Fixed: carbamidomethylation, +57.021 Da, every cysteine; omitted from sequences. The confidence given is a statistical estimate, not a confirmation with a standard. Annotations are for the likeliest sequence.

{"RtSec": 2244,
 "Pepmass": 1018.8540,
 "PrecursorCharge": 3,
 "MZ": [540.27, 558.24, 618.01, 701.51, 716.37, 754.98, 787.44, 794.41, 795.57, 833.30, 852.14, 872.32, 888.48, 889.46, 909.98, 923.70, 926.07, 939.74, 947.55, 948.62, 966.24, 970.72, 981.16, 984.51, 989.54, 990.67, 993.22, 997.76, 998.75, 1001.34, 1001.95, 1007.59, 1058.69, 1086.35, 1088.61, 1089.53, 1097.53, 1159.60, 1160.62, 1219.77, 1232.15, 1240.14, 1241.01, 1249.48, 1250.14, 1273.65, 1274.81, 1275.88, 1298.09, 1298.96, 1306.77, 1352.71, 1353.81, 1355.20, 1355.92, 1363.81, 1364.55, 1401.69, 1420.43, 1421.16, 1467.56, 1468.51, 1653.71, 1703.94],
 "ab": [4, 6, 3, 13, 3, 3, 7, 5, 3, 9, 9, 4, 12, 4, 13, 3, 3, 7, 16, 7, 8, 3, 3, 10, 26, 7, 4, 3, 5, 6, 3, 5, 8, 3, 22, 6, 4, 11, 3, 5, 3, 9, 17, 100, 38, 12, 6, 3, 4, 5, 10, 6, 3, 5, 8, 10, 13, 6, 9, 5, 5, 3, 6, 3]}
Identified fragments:
1249.48 → y24(2+)
989.54 → y9
1088.61 → y10
947.55 → y27(3+)
701.51 → y13(2+)
1273.65 → y12
888.48 → y8
1159.60 → y11
1306.77 → y25(2+)
1363.81 → y26(2+)
833.30 → y24(3+)
1420.43 → y27(2+)
1240.14 → y24-H2O(2+)
852.14 → y16(2+)
1058.69 → y20(2+)
966.24 → y18(2+)
787.44 → y7
990.67 → y9 M+1
1653.71 → b16
1352.71 → b13
558.24 → b5
1274.81 → y12 M+1
1089.53 → y10 M+1
1401.69 → y13
794.41 → y15(2+)
889.46 → y8 M+1
540.27 → b5-H2O
1160.62 → y11 M+1
716.37 → y6
1353.81 → b13 M+1
Best hit: NTINDPNVAGKLDDADKNAVTTAVEEALR
Confidence: 99%
Elemental formula: C127H212N38O49; Precursor mass error: +4.5 ppm; Intensity explained: 63%; Cleavages seen: 16 of 28; Residues the ladder does not order: N1-T2, P6-A9, G10-K11, L12-D13, A15-D16, V24-R29

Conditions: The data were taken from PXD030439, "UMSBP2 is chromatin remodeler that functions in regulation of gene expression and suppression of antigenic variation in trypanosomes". Organism(s): Trypanosoma brucei. Sample details: material: cell lysate; treatment: affinity pull-down with TbUMSBP2 bait; extract: high-salt eluate, SDS-PAGE gel band, tryptic digest. Protease used: trypsin. MS2 spectra: CID, acquired on LTQ Orbitrap. Fragment masses are of low resolution, good to about 0.5 m/z.